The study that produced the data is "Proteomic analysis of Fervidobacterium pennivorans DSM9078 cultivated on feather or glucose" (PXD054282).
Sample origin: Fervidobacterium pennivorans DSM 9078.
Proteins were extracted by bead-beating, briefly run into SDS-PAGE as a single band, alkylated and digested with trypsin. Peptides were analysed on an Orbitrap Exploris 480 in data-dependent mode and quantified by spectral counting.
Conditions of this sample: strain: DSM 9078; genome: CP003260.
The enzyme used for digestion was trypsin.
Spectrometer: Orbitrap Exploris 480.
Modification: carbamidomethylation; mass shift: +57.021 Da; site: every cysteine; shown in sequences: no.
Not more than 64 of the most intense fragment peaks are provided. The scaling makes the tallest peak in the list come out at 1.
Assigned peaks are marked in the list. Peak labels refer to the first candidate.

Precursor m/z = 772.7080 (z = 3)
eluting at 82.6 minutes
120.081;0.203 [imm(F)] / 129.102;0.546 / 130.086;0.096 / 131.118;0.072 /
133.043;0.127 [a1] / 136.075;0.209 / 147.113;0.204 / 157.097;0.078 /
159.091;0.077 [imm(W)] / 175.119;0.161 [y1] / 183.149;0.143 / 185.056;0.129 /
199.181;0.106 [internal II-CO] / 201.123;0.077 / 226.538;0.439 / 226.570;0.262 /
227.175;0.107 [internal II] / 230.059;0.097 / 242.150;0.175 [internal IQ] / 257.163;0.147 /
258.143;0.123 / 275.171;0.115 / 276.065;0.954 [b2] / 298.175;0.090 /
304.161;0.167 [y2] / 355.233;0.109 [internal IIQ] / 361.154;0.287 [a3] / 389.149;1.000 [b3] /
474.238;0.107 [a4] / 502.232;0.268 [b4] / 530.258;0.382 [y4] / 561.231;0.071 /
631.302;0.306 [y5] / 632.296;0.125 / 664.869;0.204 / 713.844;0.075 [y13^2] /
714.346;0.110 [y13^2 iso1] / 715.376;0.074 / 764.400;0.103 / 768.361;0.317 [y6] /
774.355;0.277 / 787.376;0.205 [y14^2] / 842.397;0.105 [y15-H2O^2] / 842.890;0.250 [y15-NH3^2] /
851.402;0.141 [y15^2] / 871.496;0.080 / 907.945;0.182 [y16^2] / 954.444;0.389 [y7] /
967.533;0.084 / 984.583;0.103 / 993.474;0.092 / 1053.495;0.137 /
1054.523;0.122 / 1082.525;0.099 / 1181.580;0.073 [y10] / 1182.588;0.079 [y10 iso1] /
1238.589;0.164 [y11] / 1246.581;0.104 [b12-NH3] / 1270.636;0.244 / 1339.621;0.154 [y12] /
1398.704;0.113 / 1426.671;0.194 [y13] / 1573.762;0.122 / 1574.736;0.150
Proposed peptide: CDIIIQFSTGGAVWHTPEER, probability 0.99
Chemical formula: C102H154N28O32S | Calculated monoisotopic mass: 2315.1005 Da | Precursor mass error: +0.7 ppm | Matched intensity: 58% | Bond coverage: 15 of 19 | Protein match: 3-keto-5-aminohexanoate cleavage protein (Ferpe_0539, H9UAY4) | Residues: 74-93 | Organism: Fervidobacterium pennivorans | Precursor neutral mass: 2315.102 Da